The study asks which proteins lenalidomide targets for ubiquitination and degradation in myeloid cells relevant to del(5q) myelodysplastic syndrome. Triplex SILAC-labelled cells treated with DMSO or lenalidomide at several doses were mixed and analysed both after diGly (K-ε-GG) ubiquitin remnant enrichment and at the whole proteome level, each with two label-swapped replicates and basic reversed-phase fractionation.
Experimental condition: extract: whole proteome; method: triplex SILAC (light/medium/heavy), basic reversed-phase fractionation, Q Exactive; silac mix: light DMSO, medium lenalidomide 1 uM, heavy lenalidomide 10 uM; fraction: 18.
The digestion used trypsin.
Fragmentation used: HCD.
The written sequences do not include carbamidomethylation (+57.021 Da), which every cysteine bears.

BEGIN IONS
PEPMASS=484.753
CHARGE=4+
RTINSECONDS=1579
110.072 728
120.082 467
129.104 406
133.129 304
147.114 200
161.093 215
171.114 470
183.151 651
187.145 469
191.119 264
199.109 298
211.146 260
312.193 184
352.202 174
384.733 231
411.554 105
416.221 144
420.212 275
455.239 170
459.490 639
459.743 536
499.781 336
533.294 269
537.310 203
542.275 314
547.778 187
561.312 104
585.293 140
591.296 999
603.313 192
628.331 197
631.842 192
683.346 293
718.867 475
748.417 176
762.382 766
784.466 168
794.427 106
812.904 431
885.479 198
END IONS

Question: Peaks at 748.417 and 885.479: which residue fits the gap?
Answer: Gap 137.062: histidine (H), residue mass 137.059.

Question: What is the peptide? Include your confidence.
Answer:
1. TPLTSADEHVHSKLEGSK, confident

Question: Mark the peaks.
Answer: 110.072 -> imm. H; 129.104 -> y1-H2O; 147.114 -> y1; 171.114 -> a2; 183.151 -> internal PL-CO; 199.109 -> b2; 211.146 -> internal PL; 312.193 -> b3; 420.212 -> y4; 459.490 -> y17++++; 459.743 -> y17++++ M+1; 533.294 -> y5; 542.275 -> y15+++; 561.312 -> y10++; 585.293 -> internal PLTSAD; 683.346 -> y12++; 718.867 -> y13++; 748.417 -> y7; 762.382 -> y14++; 812.904 -> y15++; 885.479 -> y8